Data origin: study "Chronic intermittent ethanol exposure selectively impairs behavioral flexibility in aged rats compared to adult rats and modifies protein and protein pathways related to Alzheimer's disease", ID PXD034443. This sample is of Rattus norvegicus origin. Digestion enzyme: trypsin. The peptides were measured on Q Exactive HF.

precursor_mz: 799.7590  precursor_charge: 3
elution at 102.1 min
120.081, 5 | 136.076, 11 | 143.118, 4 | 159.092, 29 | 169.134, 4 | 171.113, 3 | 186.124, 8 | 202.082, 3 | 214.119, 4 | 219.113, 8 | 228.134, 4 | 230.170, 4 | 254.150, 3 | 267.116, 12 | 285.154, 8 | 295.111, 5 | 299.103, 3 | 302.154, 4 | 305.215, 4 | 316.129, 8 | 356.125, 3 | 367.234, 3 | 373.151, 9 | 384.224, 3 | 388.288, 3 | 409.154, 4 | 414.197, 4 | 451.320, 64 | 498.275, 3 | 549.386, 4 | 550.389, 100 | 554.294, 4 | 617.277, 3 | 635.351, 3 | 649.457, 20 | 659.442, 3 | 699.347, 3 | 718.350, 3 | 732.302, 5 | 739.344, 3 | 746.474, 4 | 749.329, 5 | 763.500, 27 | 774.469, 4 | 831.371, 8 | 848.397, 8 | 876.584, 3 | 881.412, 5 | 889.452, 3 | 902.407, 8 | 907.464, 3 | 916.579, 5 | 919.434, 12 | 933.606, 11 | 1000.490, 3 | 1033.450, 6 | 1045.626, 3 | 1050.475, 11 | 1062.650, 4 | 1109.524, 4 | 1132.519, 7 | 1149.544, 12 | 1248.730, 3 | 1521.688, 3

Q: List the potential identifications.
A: YMNSGPVVAMVWEGLNVVK[TMTpro] (99%)

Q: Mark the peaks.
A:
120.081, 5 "unassigned" | 136.076, 11 "immonium Y" | 143.118, 4 "VA-CO internal" | 159.092, 29 "immonium W" | 169.134, 4 "unassigned" | 171.113, 3 "VA internal" | 186.124, 8 "NV-CO internal" | 202.082, 3 "NS internal" | 214.119, 4 "NV internal" | 219.113, 8 "unassigned" | 228.134, 4 "LN internal" | 230.170, 4 "unassigned" | 254.150, 3 "GPV internal" | 267.116, 12 "a2" | 285.154, 8 "GLN internal" | 295.111, 5 "b2" | 299.103, 3 "unassigned" | 302.154, 4 "VAM internal" | 305.215, 4 "whole tag" | 316.129, 8 "WE internal" | 356.125, 3 "unassigned" | 367.234, 3 "PVVA internal" | 373.151, 9 "WEG internal" | 384.224, 3 "GLNV internal" | 388.288, 3 "unassigned" | 409.154, 4 "b3" | 414.197, 4 "EGLN internal" | 451.320, 64 "y1" | 498.275, 3 "PVVAM internal" | 549.386, 4 "unassigned" | 550.389, 100 "y2" | 554.294, 4 "unassigned" | 617.277, 3 "unassigned" | 635.351, 3 "unassigned" | 649.457, 20 "y3" | 659.442, 3 "unassigned" | 699.347, 3 "unassigned" | 718.350, 3 "unassigned" | 732.302, 5 "b7-NH3" | 739.344, 3 "unassigned" | 746.474, 4 "y4-NH3" | 749.329, 5 "b7" | 763.500, 27 "y4" | 774.469, 4 "unassigned" | 831.371, 8 "b8-NH3" | 848.397, 8 "b8" | 876.584, 3 "y5" | 881.412, 5 "unassigned" | 889.452, 3 "unassigned" | 902.407, 8 "b9-NH3" | 907.464, 3 "unassigned" | 916.579, 5 "y6-NH3" | 919.434, 12 "b9" | 933.606, 11 "y6" | 1000.490, 3 "unassigned" | 1033.450, 6 "b10-NH3" | 1045.626, 3 "y7-NH3" | 1050.475, 11 "b10" | 1062.650, 4 "y7" | 1109.524, 4 "unassigned" | 1132.519, 7 "b11-NH3" | 1149.544, 12 "b11" | 1248.730, 3 "y8" | 1521.688, 3 "b14"

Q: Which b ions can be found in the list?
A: b2, b3, b7, b8, b9, b10, b11 and b14.

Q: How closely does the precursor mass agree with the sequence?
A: The mass error is -0.2 ppm, as the calculated m/z is 799.7592.

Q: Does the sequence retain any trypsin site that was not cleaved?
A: Count: 0.